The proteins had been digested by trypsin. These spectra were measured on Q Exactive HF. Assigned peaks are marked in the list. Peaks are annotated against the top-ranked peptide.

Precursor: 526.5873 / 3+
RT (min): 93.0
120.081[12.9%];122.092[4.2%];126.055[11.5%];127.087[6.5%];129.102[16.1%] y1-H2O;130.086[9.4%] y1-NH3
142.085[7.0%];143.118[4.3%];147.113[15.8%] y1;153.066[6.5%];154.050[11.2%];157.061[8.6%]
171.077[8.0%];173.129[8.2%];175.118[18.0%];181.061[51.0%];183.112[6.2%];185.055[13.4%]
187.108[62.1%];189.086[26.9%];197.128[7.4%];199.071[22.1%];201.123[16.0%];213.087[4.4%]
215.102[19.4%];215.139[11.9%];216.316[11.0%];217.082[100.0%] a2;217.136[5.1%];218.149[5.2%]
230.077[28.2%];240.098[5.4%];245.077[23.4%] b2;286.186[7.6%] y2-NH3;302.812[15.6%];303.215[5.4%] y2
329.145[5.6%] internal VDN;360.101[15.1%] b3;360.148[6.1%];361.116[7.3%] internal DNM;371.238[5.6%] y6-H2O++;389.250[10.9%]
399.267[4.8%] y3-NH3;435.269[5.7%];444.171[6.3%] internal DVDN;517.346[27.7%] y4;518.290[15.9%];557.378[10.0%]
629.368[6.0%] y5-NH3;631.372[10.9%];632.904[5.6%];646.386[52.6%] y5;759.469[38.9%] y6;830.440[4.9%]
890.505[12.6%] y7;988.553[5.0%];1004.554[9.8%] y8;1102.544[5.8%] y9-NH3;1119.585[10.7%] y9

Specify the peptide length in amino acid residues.
13 residues in total.

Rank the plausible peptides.
DEDVDNMLETLRK
Certainty: 99%

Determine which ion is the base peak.
At m/z 217.082: a2, corresponding to the first 2 residues (DE), charge 1+, minus CO.